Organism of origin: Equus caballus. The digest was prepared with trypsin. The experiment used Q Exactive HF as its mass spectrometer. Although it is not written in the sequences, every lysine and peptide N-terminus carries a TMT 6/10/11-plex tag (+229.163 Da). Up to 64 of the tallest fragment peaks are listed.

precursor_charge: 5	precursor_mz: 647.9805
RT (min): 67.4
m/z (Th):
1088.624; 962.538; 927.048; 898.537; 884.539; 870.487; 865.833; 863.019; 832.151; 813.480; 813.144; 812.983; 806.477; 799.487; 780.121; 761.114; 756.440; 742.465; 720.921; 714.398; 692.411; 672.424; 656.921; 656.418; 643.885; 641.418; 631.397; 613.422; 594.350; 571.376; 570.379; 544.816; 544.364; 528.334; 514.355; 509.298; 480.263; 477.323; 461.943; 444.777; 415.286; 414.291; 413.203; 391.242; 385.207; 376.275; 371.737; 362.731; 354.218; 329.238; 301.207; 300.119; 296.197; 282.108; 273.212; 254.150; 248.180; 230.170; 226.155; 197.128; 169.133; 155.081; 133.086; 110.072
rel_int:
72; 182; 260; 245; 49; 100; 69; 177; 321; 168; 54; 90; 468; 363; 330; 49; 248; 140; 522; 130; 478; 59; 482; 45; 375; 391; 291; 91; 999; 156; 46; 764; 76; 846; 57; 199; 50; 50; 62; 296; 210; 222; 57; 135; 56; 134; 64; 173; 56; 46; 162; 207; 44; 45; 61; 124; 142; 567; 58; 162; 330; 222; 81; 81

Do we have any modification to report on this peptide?
No, none to report.

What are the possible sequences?
AINLTGVGKPSDLAGPVVAETRPGTK, almost certain

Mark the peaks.
376.275  y1
477.323  y2
631.397  y4
444.777  y6++
509.298  y7++
1088.624  y8
544.816  y8++
594.350  y9++
643.885  y10++
692.411  y11++
461.943  y11+++
720.921  y12++
756.440  y13++
812.983  y14++
870.487  y15++
962.538  y17++
761.114  y18+++
780.121  y19+++
813.144  y20+++
832.151  y21+++
865.833  y22+++
301.207  b1
414.291  b2
528.334  b3
641.418  b4
742.465  b5
799.487  b6
656.921  b9++
806.477  b12++
863.019  b13++
927.048  b15++
273.212  a1
613.422  a4
155.081  GP internal
169.133  PV-CO internal
197.128  PV internal
254.150  GPV internal
282.108  PSD-H2O internal
296.197  PVV internal
300.119  PSD internal
413.203  PSDL internal
415.286  GK internal
514.355  VGK internal
571.376  GVGK internal
230.170  tag ion
813.480  y14++ M+1